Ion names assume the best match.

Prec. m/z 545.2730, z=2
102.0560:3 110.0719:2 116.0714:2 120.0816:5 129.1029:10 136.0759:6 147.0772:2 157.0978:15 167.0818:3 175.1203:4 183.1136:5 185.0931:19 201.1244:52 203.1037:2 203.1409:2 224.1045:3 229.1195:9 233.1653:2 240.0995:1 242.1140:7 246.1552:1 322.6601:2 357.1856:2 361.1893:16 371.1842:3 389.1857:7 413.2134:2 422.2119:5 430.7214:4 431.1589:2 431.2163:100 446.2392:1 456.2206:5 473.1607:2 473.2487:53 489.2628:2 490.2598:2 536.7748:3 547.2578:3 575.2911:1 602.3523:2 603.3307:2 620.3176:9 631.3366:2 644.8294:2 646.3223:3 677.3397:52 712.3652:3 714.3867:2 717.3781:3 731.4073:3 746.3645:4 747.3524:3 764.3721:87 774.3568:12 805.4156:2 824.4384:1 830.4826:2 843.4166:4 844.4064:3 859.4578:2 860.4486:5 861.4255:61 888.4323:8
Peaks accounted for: {"431.2163": "y8^2", "764.3721": "y7", "861.4255": "y8", "473.2487": "y4", "201.1244": "a2", "677.3397": "y6", "185.0931": "internal-PS", "157.0978": "internal-PS-CO", "620.3176": "y5", "229.1195": "b2", "389.1857": "internal-PSGF", "242.1140": "internal-PSG", "456.2206": "y4-NH3", "422.2119": "y8-H2O^2", "120.0816": "imm(F)", "746.3645": "y7-H2O", "843.4166": "y8-H2O", "175.1203": "y1", "844.4064": "y8-NH3", "224.1045": "internal-PSG-H2O", "167.0818": "internal-PS-H2O", "747.3524": "y7-NH3"}
Peptide: DLPSGFPNSR
ID confidence: 0.99
PTMs: none | Formula: C47H72N14O16 | Calculated mass: 1088.5251 Da | Precursor mass error: +5.8 ppm | Backbone bonds with an ion: 6 of 9 | Observed mass: 1088.531 Da

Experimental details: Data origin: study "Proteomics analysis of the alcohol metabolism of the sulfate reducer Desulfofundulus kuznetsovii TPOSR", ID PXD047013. The biological material was derived from Desulfofundulus sp. TPOSR. Sample conditions: strain: TPOSR (DSM 110707); genome: GCF_011393055.1; material: cells; time: mid-exponential phase. Proteins were digested with trypsin. Precursors were fragmented using HCD; instrument: Orbitrap Exploris 480.